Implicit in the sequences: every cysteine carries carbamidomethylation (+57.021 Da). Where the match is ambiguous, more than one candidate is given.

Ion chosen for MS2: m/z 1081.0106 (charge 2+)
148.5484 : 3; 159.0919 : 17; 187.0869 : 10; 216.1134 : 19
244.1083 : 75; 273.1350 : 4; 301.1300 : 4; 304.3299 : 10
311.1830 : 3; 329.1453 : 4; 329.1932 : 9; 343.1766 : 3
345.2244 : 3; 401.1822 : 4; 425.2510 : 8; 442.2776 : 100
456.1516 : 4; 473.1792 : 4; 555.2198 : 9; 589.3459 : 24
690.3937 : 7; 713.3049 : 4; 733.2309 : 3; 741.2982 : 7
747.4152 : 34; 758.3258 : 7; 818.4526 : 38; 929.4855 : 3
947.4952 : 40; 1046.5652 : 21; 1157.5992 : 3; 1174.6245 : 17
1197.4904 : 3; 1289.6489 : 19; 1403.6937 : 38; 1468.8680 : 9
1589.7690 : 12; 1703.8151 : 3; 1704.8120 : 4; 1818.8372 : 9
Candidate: GWVDNWNDQVEAGTFPGRI (prob. 99%)
Modifications: none
Chemical formula: C97H137N27O30
Calculated mass: 2160.0025 Da
Intensity explained: 91%
Bond coverage: 15 of 18
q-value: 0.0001
Precursor neutral mass: 2160.007 Da
Stretches of unproven order: G1-W2, G17-I19
Fragment annotation:
148.5484 : 3 ?; 159.0919 : 17 Imm-W; 187.0869 : 10 ?; 216.1134 : 19 a2
244.1083 : 75 b2; 273.1350 : 4 NW-CO internal; 301.1300 : 4 NW internal; 304.3299 : 10 ?
311.1830 : 3 PGR internal; 329.1453 : 4 VDN internal; 329.1932 : 9 ?; 343.1766 : 3 b3
345.2244 : 3 y3; 401.1822 : 4 WVD internal; 425.2510 : 8 y4-NH3; 442.2776 : 100 y4
456.1516 : 4 ?; 473.1792 : 4 ?; 555.2198 : 9 b5-NH3; 589.3459 : 24 y5
690.3937 : 7 y6; 713.3049 : 4 ?; 733.2309 : 3 ?; 741.2982 : 7 b6-NH3
747.4152 : 34 y7; 758.3258 : 7 b6; 818.4526 : 38 y8; 929.4855 : 3 y9-H2O
947.4952 : 40 y9; 1046.5652 : 21 y10; 1157.5992 : 3 y11-NH3; 1174.6245 : 17 y11
1197.4904 : 3 b10-NH3; 1289.6489 : 19 y12; 1403.6937 : 38 y13; 1468.8680 : 9 ?
1589.7690 : 12 y14; 1703.8151 : 3 y15; 1704.8120 : 4 y15 13C; 1818.8372 : 9 y16

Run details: Digestion of the proteins employed trypsin. Instrument used: Q Exactive.